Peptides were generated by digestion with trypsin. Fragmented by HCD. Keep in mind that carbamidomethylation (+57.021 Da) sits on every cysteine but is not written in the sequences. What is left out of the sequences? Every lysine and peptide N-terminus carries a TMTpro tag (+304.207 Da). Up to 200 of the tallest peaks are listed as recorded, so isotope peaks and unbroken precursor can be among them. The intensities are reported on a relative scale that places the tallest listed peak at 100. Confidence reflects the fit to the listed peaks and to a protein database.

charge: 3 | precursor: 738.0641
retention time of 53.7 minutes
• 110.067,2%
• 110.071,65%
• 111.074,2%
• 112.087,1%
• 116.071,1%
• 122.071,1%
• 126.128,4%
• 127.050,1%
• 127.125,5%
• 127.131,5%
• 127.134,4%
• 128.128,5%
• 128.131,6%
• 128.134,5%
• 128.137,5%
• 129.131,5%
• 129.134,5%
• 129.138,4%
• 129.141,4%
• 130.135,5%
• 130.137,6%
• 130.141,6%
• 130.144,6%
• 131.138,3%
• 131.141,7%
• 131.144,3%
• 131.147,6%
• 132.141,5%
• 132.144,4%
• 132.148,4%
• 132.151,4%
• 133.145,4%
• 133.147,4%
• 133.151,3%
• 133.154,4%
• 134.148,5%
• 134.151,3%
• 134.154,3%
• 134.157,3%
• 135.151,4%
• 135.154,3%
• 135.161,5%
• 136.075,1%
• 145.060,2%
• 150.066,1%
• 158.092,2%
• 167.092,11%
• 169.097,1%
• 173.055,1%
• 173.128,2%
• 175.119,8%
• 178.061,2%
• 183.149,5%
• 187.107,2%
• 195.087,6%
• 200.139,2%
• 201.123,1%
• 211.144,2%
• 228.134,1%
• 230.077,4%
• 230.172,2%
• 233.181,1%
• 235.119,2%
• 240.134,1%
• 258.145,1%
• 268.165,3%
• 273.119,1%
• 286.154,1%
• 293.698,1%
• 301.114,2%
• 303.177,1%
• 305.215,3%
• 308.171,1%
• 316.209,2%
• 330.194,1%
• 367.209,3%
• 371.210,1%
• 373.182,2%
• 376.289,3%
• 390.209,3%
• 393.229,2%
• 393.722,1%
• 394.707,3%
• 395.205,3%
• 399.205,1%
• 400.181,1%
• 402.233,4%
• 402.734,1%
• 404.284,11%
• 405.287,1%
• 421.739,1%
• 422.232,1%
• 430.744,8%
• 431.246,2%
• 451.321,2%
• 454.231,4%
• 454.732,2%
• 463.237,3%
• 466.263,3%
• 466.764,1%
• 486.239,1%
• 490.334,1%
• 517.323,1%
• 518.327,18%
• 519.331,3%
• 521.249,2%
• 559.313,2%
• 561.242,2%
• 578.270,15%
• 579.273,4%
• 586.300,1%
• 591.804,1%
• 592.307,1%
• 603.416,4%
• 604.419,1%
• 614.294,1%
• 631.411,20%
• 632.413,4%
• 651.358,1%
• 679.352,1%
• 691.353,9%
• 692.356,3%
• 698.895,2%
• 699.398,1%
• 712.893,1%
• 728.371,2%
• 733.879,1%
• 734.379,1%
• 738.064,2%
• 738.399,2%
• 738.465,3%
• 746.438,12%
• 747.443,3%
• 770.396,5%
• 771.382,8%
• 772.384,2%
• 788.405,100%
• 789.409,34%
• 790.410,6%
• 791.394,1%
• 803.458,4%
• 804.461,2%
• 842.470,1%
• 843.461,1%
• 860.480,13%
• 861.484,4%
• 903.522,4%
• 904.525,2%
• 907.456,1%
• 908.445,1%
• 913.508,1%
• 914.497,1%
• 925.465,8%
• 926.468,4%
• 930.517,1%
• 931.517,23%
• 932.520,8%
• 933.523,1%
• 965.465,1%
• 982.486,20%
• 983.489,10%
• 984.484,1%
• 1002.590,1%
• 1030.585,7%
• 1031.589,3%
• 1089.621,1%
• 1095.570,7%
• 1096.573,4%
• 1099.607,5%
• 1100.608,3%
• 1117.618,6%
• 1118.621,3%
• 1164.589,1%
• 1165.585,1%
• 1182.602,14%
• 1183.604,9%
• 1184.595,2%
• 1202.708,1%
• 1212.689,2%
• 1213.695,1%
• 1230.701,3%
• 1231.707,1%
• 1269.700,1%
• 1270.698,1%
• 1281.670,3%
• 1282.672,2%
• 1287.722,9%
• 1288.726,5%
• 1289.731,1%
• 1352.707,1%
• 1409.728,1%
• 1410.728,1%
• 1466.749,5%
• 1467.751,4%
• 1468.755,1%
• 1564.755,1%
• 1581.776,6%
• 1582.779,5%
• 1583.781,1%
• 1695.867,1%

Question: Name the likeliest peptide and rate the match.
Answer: VNIN(deam)GGAVSLGHPIGMSGAR
Confidence in the match: 99%

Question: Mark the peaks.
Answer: 788.41 is y8 | 110.07 is imm. H | 789.41 is y8 M+1 | 931.52 is b7 | 982.49 is y10 | 631.41 is b3 | 518.33 is b2 | 578.27 is y6 | 1182.60 is y12 | 860.48 is b6 | 746.44 is b4 | 167.09 is internal GH-28 | 404.28 is b1 | 983.49 is y10 M+1 | 691.35 is y7 | 1287.72 is b11 | 1183.60 is y12 M+1 | 175.12 is y1 | 925.47 is y9 | 932.52 is b7 M+1 | 771.38 is y8-17 | 1030.59 is b8 | 1095.57 is y11 | 131.14 is tag reporter | 130.14 is tag reporter | 1117.62 is b9 | 1581.78 is y17 | 130.14 is tag reporter | 790.41 is y8 M+2 | 131.15 is tag reporter | 130.14 is tag reporter | 195.09 is internal GH | 128.13 is tag reporter | 127.13 is tag reporter | 127.13 is tag reporter | 183.15 is internal PI-28 | 129.13 is tag reporter | 1582.78 is y17 M+1 | 135.16 is tag reporter | 130.14 is tag reporter | 1099.61 is b9-18 | 770.40 is y8-18 | 134.15 is tag reporter | 129.13 is tag reporter | 1466.75 is y16 | 1288.73 is b11 M+1 | 128.14 is tag reporter | 132.14 is tag reporter | 128.13 is tag reporter | 128.13 is tag reporter | 603.42 is a3 | 903.52 is a7 | 861.48 is b6 M+1 | 129.14 is tag reporter | 126.13 is tag reporter | 1467.75 is y16 M+1 | 133.15 is tag reporter | 632.41 is b3 M+1 | 132.15 is tag reporter | 803.46 is b5 | 926.47 is y9 M+1 | 133.15 is tag reporter | 127.13 is tag reporter | 132.14 is tag reporter | 454.23 is y9-18^2+ | 129.14 is tag reporter | 230.08 is internal N(deam)GG | 132.15 is tag reporter | 1096.57 is y11 M+1 | 133.15 is tag reporter | 135.15 is tag reporter | 579.27 is y6 M+1 | 134.15 is tag reporter | 131.14 is tag reporter | 376.29 is a1 | 1031.59 is b8 M+1 | 747.44 is b4 M+1 | 134.16 is tag reporter | 394.71 is y8^2+ | 134.15 is tag reporter | 135.15 is tag reporter | 390.21 is y4 | 1281.67 is y13 | 692.36 is y7 M+1 | 395.21 is internal SLGH | 1100.61 is b9-18 M+1 | 131.14 is tag reporter | 519.33 is b2 M+1 | 305.22 is cleaved tag | 133.15 is tag reporter | 1118.62 is b9 M+1 | 268.17 is internal PIG | 463.24 is y9^2+ | 1230.70 is b10 | 111.07 is imm. H M+1 | 235.12 is internal HP | 772.38 is y8-17 M+1 | 1282.67 is y13 M+1 | 200.14 is internal NI-28 | 158.09 is y1-17 | 521.25 is y5 | 301.11 is internal N(deam)GGA | 145.06 is internal SG | 1212.69 is b10-18 | 738.06 is prec^3+ | 561.24 is y6-17 | 373.18 is y4-17 | 904.53 is a7 M+1 | 187.11 is internal VS | 738.40 is prec^3+ M+1 | 804.46 is b5 M+1 | 173.13 is internal SL-28 | 211.14 is internal PI | 454.73 is y9-18^2+ M+1 | 1002.59 is a8 | 984.48 is y10 M+2 | 258.15 is internal AVS | 712.89 is b12^2+ | 591.80 is y12^2+ | 1165.59 is y12-17 | 913.51 is b7-18 | 308.17 is internal LGH | 733.88 is y16^2+ | 1409.73 is y15 | 965.47 is y10-17 | 303.18 is y3 | 1231.71 is b10 M+1 | 405.29 is b1 M+1 | 399.21 is internal PIGM | 1468.76 is y16 M+2 | 1564.76 is y17-17 | 173.06 is internal N(deam)G | 914.50 is b7-17 | 1583.78 is y17 M+2 | 286.15 is y3-17 | 734.38 is y16^2+ M+1 | 240.13 is internal AVS-18 | 112.09 is imm. R-17 | 1269.70 is b11-18 | 201.12 is internal SL | 1202.71 is a10 | 604.42 is a3 M+1 | 842.47 is b6-18 | 791.39 is y17^2+ | 1289.73 is b11 M+2 | 908.45 is y9-17 | 400.18 is internal NIN(deam)G | 1089.62 is a9 | 1270.70 is b11-18 M+1 | 1164.59 is y12-18 | 169.10 is internal VS-18 | 1352.71 is y14 | 1410.73 is y15 M+1 | 486.24 is internal PIGMS | 228.13 is internal NI | 592.31 is y12^2+ M+1 | 490.33 is a2 | 933.52 is b7 M+2 | 907.46 is y9-18 | 1213.70 is b10-18 M+1 | 127.05 is internal SG-18

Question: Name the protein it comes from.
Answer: Acetyl-CoA acetyltransferase, mitochondrial (ACAT1, P24752), residues 374 to 393.

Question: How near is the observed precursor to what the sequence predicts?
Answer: -2.3 ppm, based on a calculated m/z of 738.0658.

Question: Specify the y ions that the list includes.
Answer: y1, y3, y4, y5, y6, y7, y8, y9, y10, y11, y12, y13, y14, y15, y16 and y17.